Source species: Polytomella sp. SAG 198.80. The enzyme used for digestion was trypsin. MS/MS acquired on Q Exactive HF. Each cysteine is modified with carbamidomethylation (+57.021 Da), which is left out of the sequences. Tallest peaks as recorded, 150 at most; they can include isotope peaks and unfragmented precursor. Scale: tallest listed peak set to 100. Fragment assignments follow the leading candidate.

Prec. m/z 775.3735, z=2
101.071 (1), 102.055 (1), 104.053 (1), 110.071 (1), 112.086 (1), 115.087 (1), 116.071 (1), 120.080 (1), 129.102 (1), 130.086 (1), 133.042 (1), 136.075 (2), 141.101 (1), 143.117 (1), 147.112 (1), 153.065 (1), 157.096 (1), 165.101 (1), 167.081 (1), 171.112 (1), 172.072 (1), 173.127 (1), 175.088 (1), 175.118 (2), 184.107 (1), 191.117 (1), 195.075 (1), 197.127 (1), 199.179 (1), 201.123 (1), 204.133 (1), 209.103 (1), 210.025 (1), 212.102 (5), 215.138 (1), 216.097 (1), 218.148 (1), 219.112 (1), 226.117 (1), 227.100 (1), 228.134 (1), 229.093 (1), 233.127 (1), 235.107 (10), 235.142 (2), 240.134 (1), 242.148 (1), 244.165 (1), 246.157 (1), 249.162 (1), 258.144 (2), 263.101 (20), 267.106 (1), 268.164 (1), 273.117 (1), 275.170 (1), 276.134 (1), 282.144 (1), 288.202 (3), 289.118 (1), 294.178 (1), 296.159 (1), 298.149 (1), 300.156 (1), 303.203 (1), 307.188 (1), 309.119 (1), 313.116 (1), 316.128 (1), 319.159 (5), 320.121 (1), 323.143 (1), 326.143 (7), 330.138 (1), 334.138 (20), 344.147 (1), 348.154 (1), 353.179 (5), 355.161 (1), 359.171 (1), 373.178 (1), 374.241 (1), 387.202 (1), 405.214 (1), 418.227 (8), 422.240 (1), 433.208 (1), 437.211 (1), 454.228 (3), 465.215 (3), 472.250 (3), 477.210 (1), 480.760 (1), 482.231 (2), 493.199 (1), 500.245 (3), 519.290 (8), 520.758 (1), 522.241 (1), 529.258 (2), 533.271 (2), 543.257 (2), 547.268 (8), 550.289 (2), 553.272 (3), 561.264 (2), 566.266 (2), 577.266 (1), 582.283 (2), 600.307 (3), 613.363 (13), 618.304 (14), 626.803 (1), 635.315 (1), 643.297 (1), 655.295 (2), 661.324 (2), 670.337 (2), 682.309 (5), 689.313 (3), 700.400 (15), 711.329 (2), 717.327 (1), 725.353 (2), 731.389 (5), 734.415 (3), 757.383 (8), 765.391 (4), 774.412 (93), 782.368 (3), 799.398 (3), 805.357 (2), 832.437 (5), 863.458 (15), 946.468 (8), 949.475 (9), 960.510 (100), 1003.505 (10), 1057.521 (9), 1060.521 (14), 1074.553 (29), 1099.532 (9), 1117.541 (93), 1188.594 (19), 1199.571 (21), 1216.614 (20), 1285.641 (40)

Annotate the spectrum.
147.112 -> y1, 319.159 -> y3, 418.227 -> y4, 547.268 -> y5, 618.304 -> y6, 731.389 -> y7, 832.437 -> y8, 1003.505 -> y10, 1060.521 -> y11, 1117.541 -> y12, 1216.614 -> y13, 263.101 -> b2, 334.138 -> b3, 433.208 -> b4, 129.102 -> y1-H2O, 130.086 -> y1-NH3, 529.258 -> y5-H2O, 1099.532 -> y12-H2O, 635.315 -> y14-H2O^2, 316.128 -> b3-H2O, 235.107 -> a2, 405.214 -> a4, 143.117 -> int(AV-CO), 157.096 -> int(VG), 171.112 -> int(AV), 172.072 -> int(GN), 191.117 -> int(FA-CO), 197.127 -> int(TL-H2O), 215.138 -> int(TL), 216.097 -> int(NT), 219.112 -> int(FA), 228.134 -> int(AVG), 229.093 -> int(GGN), 273.117 -> int(GNT), 282.144 -> int(AEV-H2O), 300.156 -> int(AEV), 330.138 -> int(GGNT), 102.055 -> E immonium, 120.080 -> F immonium

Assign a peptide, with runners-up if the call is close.
DFAVGGGNTLAEVGDK
Est. probability: 0.99
Could also be: none

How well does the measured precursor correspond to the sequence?
Expected m/z 775.3783; deviation -6.2 ppm.

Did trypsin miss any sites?
No.

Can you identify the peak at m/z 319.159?
The annotation at m/z 319.159 is y3, which stands for the last 3 residues (GDK), charge 1+.